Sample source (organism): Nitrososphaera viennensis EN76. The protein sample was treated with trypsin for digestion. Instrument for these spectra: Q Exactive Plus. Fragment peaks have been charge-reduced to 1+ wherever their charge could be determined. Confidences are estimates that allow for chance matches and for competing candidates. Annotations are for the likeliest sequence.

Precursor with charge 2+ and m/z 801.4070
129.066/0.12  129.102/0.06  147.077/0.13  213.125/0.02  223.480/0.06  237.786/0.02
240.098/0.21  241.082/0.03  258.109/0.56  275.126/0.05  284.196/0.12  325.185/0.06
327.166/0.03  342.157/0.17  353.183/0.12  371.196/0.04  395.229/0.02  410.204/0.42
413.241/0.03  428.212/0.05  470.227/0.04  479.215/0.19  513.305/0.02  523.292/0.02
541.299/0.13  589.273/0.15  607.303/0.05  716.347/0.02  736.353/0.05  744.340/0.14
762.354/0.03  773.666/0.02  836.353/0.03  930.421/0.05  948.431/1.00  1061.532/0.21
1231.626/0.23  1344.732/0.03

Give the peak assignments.
342.157 -> y2 +HW | 479.215 -> y3 +H | 607.303 -> y4 +K | 736.353 -> y5 +E | 948.431 -> y7 +PD | 1061.532 -> y8 +I | 1231.626 -> y10 +GL | 258.109 -> b2 +EQ | 371.196 -> b3 +I | 428.212 -> b4 +G | 541.299 -> b5 +L | 930.421 -> y7-H2O | 240.098 -> b2-H2O | 241.082 -> b2-NH3 | 353.183 -> b3-H2O | 410.204 -> b4-H2O | 523.292 -> b5-H2O | 513.305 -> a5 | 275.126 -> internal-HH | 284.196 -> internal-IGL | 470.227 -> internal-PDEK | 744.340 -> internal-PDEKHH

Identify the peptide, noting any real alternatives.
EQIGLIPDEKHHW
Confidence in the match: 0.99

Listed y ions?
y2, y3, y4, y5, y7, y8 and y10.

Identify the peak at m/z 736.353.
What appears at m/z 736.353 is y5, namely the last 5 residues (EKHHW), charge 1+.

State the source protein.
Uncharacterized protein (NVIE_004540, A0A060HGB8), residues 70 to 82.